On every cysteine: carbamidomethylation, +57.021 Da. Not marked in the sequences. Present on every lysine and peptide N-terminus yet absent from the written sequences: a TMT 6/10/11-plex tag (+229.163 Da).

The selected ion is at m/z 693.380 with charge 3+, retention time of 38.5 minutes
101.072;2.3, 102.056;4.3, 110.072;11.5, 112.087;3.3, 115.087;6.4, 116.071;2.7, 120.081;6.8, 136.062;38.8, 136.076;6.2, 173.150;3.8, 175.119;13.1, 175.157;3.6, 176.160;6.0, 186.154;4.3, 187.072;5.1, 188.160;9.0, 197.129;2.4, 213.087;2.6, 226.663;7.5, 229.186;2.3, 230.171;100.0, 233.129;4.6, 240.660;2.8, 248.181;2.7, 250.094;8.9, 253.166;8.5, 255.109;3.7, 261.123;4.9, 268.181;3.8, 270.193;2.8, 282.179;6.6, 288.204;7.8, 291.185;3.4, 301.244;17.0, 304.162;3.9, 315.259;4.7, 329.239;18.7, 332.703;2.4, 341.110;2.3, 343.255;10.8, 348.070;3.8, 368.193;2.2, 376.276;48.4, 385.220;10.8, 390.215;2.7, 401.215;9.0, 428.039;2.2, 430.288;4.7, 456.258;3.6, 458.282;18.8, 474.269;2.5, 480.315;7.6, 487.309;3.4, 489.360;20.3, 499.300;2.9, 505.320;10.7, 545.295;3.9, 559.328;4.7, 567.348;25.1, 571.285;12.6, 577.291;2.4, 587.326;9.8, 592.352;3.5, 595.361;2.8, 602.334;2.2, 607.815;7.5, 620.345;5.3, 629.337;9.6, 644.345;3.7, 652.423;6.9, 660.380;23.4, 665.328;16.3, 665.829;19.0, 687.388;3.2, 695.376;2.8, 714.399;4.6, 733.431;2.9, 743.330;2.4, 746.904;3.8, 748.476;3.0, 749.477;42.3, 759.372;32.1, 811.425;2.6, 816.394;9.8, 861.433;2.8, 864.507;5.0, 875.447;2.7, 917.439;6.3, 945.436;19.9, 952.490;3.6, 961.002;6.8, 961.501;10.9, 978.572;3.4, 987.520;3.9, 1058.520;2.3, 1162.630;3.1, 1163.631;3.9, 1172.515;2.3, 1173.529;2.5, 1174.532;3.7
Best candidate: VEEGDGEIRDPYLK
Est. probability: 99%
Molecular formula: C86[13C]8H150N20[15N]2O30 | Matched intensity: 57% | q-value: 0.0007 | Source protein: Adenylate cyclase type 2 (Adcy2, Q80TL1) | Order taken from the database: none
Ions assigned: 376.28 = y1, 489.36 = y2, 652.42 = y3, 749.48 = y4, 864.51 = y5, 567.35 = y7++, 660.38 = y9++, 875.45 = y13++, 329.24 = b1, 458.28 = b2, 587.33 = b3, 644.35 = b4, 759.37 = b5, 816.39 = b6, 945.44 = b7, 1058.52 = b8, 607.82 = b9++, 665.33 = b10++, 301.24 = a1, 430.29 = a2, 559.33 = a3, 917.44 = a7, 385.22 = int. IRD, 456.26 = int. GEIR, 102.06 = immonium E, 112.09 = immonium R-NH3, 136.08 = immonium Y, 230.17 = tag ion, 665.83 = b10++ M+1

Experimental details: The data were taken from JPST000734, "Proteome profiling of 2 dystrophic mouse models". The sample analysed here came from Mus musculus. Recorded for this sample: strain: C57BL/6 background; material: tibialis anterior muscle; health: mixed: healthy and Duchenne muscular dystrophy models; multiplexed genotypes: wild type, mdx, mdx52 (3 mice each); fraction: IEF fraction 25. Cleavage enzyme: trypsin. Recorded with HCD fragmentation (instrument: Q Exactive).